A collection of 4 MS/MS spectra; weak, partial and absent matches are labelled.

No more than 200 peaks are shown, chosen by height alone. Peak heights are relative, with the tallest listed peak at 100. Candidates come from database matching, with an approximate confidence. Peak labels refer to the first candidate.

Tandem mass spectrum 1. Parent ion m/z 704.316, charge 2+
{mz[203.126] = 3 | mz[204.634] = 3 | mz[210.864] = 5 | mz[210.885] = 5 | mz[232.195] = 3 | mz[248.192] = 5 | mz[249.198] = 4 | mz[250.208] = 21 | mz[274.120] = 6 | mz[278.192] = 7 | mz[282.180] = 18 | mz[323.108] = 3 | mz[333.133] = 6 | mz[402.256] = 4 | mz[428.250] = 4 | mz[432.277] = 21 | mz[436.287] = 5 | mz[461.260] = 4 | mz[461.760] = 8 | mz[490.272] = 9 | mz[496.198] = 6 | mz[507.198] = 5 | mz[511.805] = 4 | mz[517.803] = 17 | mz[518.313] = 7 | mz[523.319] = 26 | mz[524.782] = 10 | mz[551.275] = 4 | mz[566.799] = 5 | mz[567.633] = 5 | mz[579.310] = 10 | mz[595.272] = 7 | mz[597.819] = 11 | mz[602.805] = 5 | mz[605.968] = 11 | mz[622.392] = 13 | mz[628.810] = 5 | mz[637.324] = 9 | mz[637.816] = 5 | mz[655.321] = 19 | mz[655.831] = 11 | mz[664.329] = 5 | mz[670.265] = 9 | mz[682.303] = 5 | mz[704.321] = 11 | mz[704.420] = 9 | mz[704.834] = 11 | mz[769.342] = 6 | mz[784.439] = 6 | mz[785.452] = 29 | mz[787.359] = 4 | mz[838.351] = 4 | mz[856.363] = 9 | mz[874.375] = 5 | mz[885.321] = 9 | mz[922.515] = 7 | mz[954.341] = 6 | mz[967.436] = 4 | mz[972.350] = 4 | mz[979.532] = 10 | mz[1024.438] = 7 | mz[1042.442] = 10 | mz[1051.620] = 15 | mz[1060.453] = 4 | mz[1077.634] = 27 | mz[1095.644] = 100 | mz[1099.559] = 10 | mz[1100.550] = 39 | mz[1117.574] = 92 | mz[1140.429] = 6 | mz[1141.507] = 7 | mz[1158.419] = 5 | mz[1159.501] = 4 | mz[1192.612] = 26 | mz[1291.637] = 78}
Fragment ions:
ion	m/z
y2+ +VK(+4)	250.208
y3+ +W	436.287
y4+ +S	523.319
y5+ +V	622.392
y6+ +Y	785.452
y7+ +H	922.515
y7++	461.760
y8+ +G	979.532
y8++	490.272
b8+	885.321
b9+ +S	972.350
b10+ +W	1158.419
y2-H2O+	232.195
y9-H3PO4++	524.782
b9-H3PO4+	874.375
b9-H2O+	954.341
b10-H3PO4+	1060.453
b10-H2O+	1140.429
precursor++	704.321
precursor++ M+1	704.834
Best hit: SSSS(ph)GHYVSWVK(+4) - 70%; or S(ph)SSSGHYVSWVK(+4) - 15%; or SS(ph)SSGHYVSWVK(+4) - 10%
Protein match: Ubiquitin carboxyl-terminal hydrolase 14 (USP14, P54578)
Species: Homo sapiens

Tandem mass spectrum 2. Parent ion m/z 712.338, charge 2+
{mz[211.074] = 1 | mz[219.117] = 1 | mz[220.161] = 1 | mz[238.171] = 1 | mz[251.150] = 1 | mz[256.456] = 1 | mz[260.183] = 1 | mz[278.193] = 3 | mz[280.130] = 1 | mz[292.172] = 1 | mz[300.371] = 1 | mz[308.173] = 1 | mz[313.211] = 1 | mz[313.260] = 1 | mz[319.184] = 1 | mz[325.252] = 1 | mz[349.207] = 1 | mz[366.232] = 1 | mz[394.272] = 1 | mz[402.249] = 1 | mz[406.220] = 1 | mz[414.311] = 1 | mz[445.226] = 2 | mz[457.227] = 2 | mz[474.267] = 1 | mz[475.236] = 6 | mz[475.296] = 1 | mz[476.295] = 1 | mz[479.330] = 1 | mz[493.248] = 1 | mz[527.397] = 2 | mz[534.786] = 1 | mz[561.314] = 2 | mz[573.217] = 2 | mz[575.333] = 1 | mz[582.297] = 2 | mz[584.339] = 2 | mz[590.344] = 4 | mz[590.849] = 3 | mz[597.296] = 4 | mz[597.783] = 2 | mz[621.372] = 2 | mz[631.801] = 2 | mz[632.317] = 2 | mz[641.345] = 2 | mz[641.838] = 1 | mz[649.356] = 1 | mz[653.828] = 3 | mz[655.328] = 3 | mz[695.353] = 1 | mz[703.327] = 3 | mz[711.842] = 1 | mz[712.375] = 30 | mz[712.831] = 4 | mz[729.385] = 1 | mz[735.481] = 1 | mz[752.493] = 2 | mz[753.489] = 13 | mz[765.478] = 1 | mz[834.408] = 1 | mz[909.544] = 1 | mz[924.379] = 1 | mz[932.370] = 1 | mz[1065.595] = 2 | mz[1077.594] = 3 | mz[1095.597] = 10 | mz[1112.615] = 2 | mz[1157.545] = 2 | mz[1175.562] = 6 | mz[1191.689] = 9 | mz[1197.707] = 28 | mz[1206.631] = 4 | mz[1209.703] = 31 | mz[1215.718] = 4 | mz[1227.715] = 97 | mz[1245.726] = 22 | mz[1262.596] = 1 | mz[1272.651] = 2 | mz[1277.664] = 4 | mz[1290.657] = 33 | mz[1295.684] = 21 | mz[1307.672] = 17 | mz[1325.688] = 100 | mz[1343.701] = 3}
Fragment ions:
ion	m/z
y2+ +R(+6)K(+4)	313.260
y3+ +T	414.311
y4+ +L	527.397
y6+ +PE	753.489
y6-H2O+	735.481
y8-H3PO4+	909.544
b3-H3PO4+	319.184
b4-H3PO4+	406.220
b5-H3PO4+	573.217
b10-H3PO4+	1175.562
precursor-H2O++	703.327
Best hit: S(ph)SR(+6)SS(ph)PELTR(+6)K(+4) - 40%; or SS(ph)R(+6)SS(ph)PELTR(+6)K(+4) - 25%; or SSR(+6)S(ph)S(ph)PELTR(+6)K(+4) - 15%

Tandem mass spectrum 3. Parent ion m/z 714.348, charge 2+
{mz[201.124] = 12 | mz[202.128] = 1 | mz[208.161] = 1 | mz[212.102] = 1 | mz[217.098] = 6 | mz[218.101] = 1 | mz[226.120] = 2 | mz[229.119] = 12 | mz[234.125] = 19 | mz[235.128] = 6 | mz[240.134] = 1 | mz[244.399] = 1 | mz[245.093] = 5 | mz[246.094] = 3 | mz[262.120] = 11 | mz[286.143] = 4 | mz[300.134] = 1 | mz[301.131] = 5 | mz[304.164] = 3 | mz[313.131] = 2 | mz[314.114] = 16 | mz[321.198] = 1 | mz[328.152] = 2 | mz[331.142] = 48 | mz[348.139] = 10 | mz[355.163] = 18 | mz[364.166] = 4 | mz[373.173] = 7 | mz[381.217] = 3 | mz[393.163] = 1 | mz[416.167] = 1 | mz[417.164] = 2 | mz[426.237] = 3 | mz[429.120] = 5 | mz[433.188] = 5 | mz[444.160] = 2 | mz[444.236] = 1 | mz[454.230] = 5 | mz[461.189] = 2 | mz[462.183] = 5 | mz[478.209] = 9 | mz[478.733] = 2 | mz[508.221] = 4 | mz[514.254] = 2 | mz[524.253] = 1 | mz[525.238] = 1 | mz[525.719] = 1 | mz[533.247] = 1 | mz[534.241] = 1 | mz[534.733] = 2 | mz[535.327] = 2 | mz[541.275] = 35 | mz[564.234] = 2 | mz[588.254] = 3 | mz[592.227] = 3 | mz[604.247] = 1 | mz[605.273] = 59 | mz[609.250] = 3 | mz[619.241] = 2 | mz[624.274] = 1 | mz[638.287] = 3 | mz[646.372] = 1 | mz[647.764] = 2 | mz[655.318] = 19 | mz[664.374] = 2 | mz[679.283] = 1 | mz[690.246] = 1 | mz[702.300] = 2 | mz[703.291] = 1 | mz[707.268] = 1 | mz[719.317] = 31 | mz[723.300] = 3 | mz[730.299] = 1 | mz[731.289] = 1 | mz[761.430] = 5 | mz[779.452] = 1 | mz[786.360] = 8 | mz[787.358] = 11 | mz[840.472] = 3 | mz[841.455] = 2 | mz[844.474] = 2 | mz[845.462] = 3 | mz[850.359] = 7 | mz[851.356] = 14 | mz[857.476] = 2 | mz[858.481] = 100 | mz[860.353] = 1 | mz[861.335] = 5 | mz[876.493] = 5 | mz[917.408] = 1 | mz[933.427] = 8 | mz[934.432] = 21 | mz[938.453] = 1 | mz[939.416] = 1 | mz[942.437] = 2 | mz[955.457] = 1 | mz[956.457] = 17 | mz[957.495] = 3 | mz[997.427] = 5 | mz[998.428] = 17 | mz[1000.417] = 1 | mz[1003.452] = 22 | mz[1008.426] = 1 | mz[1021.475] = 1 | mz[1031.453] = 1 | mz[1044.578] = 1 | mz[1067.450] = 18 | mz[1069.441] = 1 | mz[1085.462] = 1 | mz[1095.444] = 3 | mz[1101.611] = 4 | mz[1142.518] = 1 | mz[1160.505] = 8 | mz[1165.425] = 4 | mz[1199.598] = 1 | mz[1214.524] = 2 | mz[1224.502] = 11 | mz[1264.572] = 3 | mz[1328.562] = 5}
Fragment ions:
ion	m/z
y2+ +S(ph)R(+6)	348.139
y8+	956.457
y8++	478.733
b2+ +DL	229.119
b3+ +G	286.143
b4+ +S	373.173
y3-H3PO4+	321.198
y5-H3PO4+	535.327
y6-H3PO4+	664.374
y7-H3PO4+	761.430
y7-H3PO4++	381.217
y8-H3PO4+	858.481
y8-H2O+	938.453
y10-H3PO4+	1044.578
y11-H3PO4+	1101.611
b4-H2O+	355.163
b5-H2O+	454.230
a2+	201.124
a2+ M+1	202.128
Best hit: DLGSVPPELTAS(ph)R(+6) - 90%; or DLGSVPPELT(ph)ASR(+6) - 10%
Bonds covered: 5 of 12
Protein match: Segment polarity protein dishevelled homolog DVL-2 (DVL2, O14641)
Species: Homo sapiens
Residues whose order the peaks leave open: D1-L2, P6-A11, S12-R13

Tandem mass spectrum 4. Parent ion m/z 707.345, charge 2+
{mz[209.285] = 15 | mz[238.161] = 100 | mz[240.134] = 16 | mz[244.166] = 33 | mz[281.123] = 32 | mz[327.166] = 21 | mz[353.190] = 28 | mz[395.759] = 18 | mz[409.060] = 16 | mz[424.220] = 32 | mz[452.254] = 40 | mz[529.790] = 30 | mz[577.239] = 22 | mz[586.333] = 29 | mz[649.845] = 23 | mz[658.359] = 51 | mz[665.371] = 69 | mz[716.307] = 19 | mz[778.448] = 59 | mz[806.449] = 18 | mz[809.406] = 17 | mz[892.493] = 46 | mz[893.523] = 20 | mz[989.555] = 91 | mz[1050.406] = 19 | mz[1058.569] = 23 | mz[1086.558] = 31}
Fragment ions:
ion	m/z
y2+ +GR(+6)	238.161
y3+ +D	353.190
y4+ +V	452.254
y6+ +NV	665.371
y7+ +L	778.448
y8+ +N	892.493
y9+ +P	989.555
y10-H3PO4+	1058.569
y10-H3PO4++	529.790
y11-H3PO4++	586.333
b3-H2O+	240.134
b4-H3PO4+	327.166
b5-H3PO4+	424.220
precursor-H3PO4++	658.359
Best hit: SGIS(ph)PNLNVVDGR(+6) - 99%
Bonds covered: 7 of 12
Protein match: Spindle assembly abnormal protein 6 homolog (SASS6, Q6UVJ0)
Species: Homo sapiens
Residues whose order the peaks leave open: S1-S4, N8-V9, G12-R13

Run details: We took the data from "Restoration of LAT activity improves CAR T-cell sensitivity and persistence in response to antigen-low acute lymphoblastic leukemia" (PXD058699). The sample analysed here came from Homo sapiens. Digestion: trypsin. The data come from Q Exactive HF-X. Multiply charged fragments may be listed at their singly charged m/z, since the data were charge-deconvoluted.